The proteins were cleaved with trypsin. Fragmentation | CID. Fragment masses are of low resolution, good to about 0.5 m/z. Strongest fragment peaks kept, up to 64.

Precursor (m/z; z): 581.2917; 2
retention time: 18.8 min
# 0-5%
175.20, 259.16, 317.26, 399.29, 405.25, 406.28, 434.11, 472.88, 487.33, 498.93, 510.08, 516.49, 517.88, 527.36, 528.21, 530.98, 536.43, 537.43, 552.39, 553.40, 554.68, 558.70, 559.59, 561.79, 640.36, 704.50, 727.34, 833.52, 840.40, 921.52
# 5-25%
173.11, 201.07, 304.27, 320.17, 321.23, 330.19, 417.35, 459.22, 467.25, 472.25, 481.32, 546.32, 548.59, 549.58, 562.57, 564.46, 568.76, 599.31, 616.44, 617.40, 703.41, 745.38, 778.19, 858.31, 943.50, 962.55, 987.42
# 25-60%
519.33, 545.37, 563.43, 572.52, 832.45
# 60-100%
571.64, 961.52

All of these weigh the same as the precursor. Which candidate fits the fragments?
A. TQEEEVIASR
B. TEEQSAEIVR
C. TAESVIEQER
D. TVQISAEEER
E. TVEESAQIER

Candidate E: TVEESAQIER.

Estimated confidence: confident
Annotated peaks:
  173.11 a2
  175.20 y1
  201.07 b2
  304.27 y2
  330.19 b3
  399.29 y3-H2O
  417.35 y3
  459.22 b4
  472.25 y8-H2O^2
  481.32 y8^2
  527.36 y4-H2O
  545.37 y4
  546.32 b5
  616.44 y5
  703.41 y6
  704.50 y6 13C
  727.34 b7-H2O
  745.38 b7
  832.45 y7
  833.52 y7 13C
  840.40 b8-H2O
  943.50 y8-H2O
  961.52 y8
  962.55 y8 13C
  987.42 b9